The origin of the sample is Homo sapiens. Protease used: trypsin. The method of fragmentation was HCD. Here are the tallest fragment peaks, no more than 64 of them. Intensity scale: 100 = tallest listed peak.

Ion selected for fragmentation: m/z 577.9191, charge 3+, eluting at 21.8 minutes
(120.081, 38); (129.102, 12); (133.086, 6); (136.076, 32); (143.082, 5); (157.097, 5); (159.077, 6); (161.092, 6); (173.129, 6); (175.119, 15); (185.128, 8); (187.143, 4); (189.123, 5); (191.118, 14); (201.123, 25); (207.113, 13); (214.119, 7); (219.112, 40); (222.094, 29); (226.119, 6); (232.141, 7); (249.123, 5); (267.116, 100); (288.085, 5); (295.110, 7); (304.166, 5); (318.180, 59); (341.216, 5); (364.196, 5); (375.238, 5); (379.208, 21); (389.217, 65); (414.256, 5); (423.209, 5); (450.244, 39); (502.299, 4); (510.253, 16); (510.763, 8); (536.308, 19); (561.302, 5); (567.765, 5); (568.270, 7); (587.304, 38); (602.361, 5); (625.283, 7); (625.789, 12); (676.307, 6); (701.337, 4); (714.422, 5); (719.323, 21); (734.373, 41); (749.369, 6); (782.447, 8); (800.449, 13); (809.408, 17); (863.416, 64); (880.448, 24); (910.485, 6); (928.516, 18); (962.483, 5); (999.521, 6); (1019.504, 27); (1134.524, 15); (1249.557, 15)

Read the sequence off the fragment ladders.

For precursor m/z 577.9191 and charge 3+: neutral mass 1730.735 Da.

Starting from water plus a proton (19.018), the y series reads from the C-terminus:
y1 175.119: +156.101 = R
y2 232.141: +57.022 = G
y3 379.208: +147.067 = F
y4 450.244: +71.036 = A
y5 587.304: +137.060 = H
y6 734.373: +147.069 = F
y7 863.416: +129.043 = maybe E
y8 962.483: +99.067 = V
y9 1019.504: +57.021 = G
y10 1134.524: +115.020 = D
y11 1249.557: +115.033 = D
From the end of the y ladder to the whole peptide (MH+): 482.19 = an unresolved gap

Combined: <482.19>DDGV<129.043>FHAFGR. These steps give only the mass of each gap.

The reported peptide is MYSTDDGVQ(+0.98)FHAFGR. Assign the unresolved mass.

Gap 482.19 -> MYST (482.184)
Gap 129.043 -> Q(+0.98) (129.043)
Its calculated mass is 1730.736 Da, and the precursor gives 1730.735.

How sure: near certain
Annotated peaks: 120.081 = immonium F; 129.102 = internal GV-28; 136.076 = immonium Y; 157.097 = internal GV; 175.119 = y1; 191.118 = internal AF-28; 219.112 = internal AF; 232.141 = y2; 267.116 = a2; 288.085 = internal DDG; 295.110 = b2; 379.208 = y3; 450.244 = y4; 510.253 = y9^2+; 567.765 = y10^2+; 587.304 = y5; 625.283 = y11^2+; 719.323 = y13^2+; 734.373 = y6; 863.416 = y7; 962.483 = y8; 1019.504 = y9; 1134.524 = y10; 1249.557 = y11